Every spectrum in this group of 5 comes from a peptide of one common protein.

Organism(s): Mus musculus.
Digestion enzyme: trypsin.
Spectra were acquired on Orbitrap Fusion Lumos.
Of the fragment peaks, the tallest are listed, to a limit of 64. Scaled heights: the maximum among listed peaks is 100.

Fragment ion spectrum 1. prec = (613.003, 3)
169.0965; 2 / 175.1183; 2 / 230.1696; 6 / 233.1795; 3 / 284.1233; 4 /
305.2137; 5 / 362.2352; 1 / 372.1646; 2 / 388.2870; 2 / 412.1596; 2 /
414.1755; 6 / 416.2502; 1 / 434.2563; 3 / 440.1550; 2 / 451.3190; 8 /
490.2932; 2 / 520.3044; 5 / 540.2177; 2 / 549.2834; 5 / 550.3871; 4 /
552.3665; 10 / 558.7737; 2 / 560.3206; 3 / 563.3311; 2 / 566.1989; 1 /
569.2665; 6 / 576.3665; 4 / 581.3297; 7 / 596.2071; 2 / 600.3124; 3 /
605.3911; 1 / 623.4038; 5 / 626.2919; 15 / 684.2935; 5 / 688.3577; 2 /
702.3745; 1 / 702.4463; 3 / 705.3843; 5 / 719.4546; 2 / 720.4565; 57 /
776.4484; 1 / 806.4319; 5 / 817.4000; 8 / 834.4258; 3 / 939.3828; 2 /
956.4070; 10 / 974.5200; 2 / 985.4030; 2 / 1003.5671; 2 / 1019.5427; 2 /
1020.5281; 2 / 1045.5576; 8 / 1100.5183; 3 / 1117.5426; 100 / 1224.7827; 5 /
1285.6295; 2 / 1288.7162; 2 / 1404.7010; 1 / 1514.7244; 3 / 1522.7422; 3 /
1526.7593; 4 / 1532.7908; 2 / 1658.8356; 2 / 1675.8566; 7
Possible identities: {"(+304.21)-EDREPADPATK(+304.21)": "secure"}
Peaks accounted for: 169.10: int(PA); 284.12: int(PAD); 305.21: cleaved tag; 434.26: b1; 451.32: y1; 549.28: b2; 552.37: y2; 605.39: y3-H2O; 623.40: y3; 688.36: b3-NH3; 702.37: y10 2+; 702.45: y4-H2O; 705.38: b3; 720.46: y4; 806.43: a4; 817.40: b4-NH3; 834.43: b4; 1003.57: y7; 1100.52: b7-NH3; 1117.54: b7; 1285.63: b9; 1288.72: y9

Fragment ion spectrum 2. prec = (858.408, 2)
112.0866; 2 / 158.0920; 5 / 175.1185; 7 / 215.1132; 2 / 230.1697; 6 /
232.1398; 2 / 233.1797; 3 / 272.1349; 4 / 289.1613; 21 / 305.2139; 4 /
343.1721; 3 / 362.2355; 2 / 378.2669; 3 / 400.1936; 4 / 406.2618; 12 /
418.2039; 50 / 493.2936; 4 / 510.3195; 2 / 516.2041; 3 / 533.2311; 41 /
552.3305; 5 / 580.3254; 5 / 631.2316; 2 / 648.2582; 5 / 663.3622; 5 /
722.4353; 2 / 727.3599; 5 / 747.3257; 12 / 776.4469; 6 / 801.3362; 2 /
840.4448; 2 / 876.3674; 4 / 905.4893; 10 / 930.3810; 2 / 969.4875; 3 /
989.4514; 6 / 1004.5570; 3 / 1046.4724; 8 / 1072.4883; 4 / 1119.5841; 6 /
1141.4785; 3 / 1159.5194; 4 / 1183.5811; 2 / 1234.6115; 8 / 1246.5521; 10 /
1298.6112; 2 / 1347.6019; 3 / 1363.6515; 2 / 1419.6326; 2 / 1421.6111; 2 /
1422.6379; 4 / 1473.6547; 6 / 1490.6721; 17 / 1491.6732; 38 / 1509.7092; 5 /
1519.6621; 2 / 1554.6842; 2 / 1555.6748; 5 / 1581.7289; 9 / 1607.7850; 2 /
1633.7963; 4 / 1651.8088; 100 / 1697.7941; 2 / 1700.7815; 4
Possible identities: {"(+304.21)-TSSM(+15.99)LEVDDEGGR": "secure"}
Peaks accounted for: 112.09: immonium R-NH3; 158.09: y1-NH3; 175.12: y1; 215.11: y2-NH3; 232.14: y2; 272.13: y3-NH3; 289.16: y3; 305.21: cleaved tag; 378.27: a1; 400.19: y4-H2O; 406.26: b1; 418.20: y4; 493.29: b2; 516.20: y5-NH3; 533.23: y5; 552.33: a3; 580.33: b3; 631.23: y6-NH3; 648.26: y6; 663.36: b4-CH4SO; 727.36: b4; 747.33: y7; 776.45: b5-CH4SO; 840.44: b5; 876.37: y8; 905.49: b6-CH4SO; 969.49: b6; 989.45: y9; 1004.56: b7-CH4SO; 1072.49: y10-CH4SO; 1119.58: b8-CH4SO; 1159.52: y11-CH4SO; 1183.58: b8; 1234.61: b9-CH4SO; 1246.55: y12-CH4SO; 1298.61: b9; 1363.65: b10-CH4SO

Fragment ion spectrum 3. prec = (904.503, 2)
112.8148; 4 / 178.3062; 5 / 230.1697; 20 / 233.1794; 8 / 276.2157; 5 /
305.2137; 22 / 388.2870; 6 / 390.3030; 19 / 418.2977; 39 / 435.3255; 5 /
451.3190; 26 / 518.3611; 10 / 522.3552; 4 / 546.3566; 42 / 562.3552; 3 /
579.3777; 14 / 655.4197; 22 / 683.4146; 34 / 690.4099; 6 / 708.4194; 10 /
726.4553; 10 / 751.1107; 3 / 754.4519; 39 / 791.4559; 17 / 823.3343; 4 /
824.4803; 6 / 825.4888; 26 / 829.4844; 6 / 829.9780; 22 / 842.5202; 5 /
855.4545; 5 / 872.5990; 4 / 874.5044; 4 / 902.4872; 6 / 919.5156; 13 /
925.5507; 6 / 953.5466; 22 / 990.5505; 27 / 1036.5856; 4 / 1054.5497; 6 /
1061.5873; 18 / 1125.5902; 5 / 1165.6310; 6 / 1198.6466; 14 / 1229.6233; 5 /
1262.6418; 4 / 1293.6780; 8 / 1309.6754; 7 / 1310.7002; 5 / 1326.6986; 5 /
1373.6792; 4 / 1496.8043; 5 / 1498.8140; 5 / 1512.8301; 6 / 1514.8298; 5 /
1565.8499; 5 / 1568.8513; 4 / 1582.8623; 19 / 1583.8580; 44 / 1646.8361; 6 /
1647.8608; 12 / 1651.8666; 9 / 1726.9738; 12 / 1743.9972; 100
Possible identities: {"(+304.21)-LQHAAQM(+15.99)EQK(+304.21)": "secure"}
Peaks accounted for: 305.21: cleaved tag; 390.30: a1; 418.30: b1; 451.32: y1; 518.36: a2; 546.36: b2; 562.36: y2-NH3; 579.38: y2; 655.42: a3; 683.41: b3; 690.41: y3-H2O; 708.42: y3; 726.46: a4; 754.45: b4; 791.46: y4-CH4SO; 825.49: b5; 855.45: y4; 919.52: y5-CH4SO; 925.55: a6; 953.55: b6; 990.55: y6-CH4SO; 1036.59: b7-CH4SO; 1054.55: y6; 1061.59: y7-CH4SO; 1125.59: y7; 1165.63: b8-CH4SO; 1198.65: y8-CH4SO; 1229.62: b8; 1262.64: y8; 1293.68: b9-CH4SO; 1326.70: y9-CH4SO; 1373.68: y9-NH3

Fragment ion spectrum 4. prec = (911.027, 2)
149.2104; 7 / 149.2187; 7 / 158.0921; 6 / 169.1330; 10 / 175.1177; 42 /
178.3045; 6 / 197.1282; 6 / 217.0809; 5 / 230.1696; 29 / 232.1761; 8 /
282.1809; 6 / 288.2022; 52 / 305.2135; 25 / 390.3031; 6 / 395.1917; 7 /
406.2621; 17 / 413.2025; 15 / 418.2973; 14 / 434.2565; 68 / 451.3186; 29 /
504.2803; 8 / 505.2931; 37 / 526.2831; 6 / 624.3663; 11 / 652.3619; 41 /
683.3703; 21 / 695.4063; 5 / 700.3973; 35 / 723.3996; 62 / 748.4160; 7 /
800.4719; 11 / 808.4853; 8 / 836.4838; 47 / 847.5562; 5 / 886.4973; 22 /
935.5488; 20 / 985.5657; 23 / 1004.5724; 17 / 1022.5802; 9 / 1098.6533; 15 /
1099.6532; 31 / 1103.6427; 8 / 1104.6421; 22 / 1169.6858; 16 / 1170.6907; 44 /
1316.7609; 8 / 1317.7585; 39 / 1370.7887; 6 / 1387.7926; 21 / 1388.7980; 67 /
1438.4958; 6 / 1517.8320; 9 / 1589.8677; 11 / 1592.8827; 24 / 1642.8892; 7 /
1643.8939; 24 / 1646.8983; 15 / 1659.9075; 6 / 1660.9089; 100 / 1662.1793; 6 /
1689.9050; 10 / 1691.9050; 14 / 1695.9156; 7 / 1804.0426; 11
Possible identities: {"(+304.21)-EAFAIVSVPVSEIR": "secure"}
Peaks accounted for: 158.09: y1-NH3; 169.13: int(VP-CO); 175.12: y1; 197.13: int(VP); 217.08: int(SE); 288.20: y2; 305.21: cleaved tag; 406.26: a1; 413.20: int(PVSE); 434.26: b1; 504.28: y4; 505.29: b2; 526.28: int(PVSEI); 624.37: a3; 652.36: b3; 683.37: y6-NH3; 695.41: a4; 700.40: y6; 723.40: b4; 808.49: a5; 836.48: b5; 886.50: y8; 935.55: b6; 985.57: y9; 1004.57: b7-H2O; 1022.58: b7; 1098.65: y10; 1103.64: b8-H2O; 1169.69: y11; 1316.76: y12; 1387.79: y13

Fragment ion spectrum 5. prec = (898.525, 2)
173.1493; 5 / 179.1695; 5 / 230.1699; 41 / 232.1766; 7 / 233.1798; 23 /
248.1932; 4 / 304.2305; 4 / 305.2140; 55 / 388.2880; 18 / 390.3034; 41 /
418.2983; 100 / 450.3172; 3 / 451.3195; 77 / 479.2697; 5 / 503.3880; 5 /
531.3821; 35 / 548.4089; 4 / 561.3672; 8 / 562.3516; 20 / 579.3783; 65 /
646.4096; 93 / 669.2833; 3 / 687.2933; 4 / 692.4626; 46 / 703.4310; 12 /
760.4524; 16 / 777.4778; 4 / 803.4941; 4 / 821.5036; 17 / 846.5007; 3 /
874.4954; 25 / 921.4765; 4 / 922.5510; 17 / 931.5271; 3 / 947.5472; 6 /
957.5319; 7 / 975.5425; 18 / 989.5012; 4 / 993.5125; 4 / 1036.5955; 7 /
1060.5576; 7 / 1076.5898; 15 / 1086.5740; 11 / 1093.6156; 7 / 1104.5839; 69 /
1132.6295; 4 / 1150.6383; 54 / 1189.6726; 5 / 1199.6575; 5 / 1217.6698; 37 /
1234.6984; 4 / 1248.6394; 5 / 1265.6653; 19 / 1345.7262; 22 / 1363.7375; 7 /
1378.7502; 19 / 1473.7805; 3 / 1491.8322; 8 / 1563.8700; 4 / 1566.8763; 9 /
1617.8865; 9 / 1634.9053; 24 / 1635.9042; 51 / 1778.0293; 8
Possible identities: {"(+304.21)-LLDGGNTEIQK(+304.21)": "secure"}
Peaks accounted for: 305.21: cleaved tag; 390.30: a1; 418.30: b1; 451.32: y1; 503.39: a2; 531.38: b2; 561.37: y2-H2O; 562.35: y2-NH3; 579.38: y2; 646.41: b3; 692.46: y3; 703.43: b4; 760.45: b5; 803.49: y4-H2O; 821.50: y4; 846.50: a6; 874.50: b6; 922.55: y5; 947.55: a7; 957.53: b7-H2O; 975.54: b7; 1036.60: y6; 1076.59: y7-NH3; 1086.57: b8-H2O; 1093.62: y7; 1104.58: b8; 1132.63: y8-H2O; 1150.64: y8; 1189.67: a9; 1199.66: b9-H2O; 1217.67: b9; 1248.64: y9-NH3; 1265.67: y9; 1345.73: b10; 1378.75: y10

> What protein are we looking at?
Inositol 1,4,5-trisphosphate-gated calcium channel ITPR3 (Itpr3, P70227).